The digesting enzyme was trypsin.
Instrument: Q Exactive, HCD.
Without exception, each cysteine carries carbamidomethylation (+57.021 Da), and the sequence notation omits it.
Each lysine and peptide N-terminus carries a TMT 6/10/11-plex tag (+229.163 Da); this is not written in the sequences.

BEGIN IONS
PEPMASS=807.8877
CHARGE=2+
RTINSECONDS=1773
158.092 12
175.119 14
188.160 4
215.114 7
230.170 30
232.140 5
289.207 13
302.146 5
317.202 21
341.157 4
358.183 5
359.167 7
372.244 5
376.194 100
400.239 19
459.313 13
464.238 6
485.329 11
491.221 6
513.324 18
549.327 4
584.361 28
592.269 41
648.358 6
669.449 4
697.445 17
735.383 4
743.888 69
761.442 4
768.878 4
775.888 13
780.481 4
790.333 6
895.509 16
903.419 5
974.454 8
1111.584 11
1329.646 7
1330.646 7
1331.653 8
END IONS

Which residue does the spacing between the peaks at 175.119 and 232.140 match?
A difference of 57.021 is observed; it matches glycine (G), residue mass 57.021.

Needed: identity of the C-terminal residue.
R = arginine.

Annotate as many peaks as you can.
376.194 is y4, 592.269 is y6, 230.170 is tag ion, 584.361 is b4-CH4SO, 317.202 is b1, 400.239 is b2-CH4SO, 513.324 is b3-CH4SO, 697.445 is b5-CH4SO, 175.119 is y1, 775.888 is parent-CH4SO^2, 289.207 is a1, 158.092 is y1-NH3, 974.454 is y10-CH4SO, 215.114 is y2-NH3, 359.167 is y4-NH3, 491.221 is y5, 648.358 is b4, 790.333 is y8-CH4SO, 464.238 is b2, 903.419 is y9-CH4SO, 232.140 is y2, 302.146 is y3-NH3, 358.183 is y4-H2O, 549.327 is a3, 761.442 is b5

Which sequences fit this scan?
SM(+15.99)IALM(+15.99)DTDGSGR
Assignment confidence: very strong

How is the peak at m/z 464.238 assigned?
The ion observed at m/z 464.238 is b2. It represents the first 2 residues (SM), charge 1+.

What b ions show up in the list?
b1, b2, b4 and b5.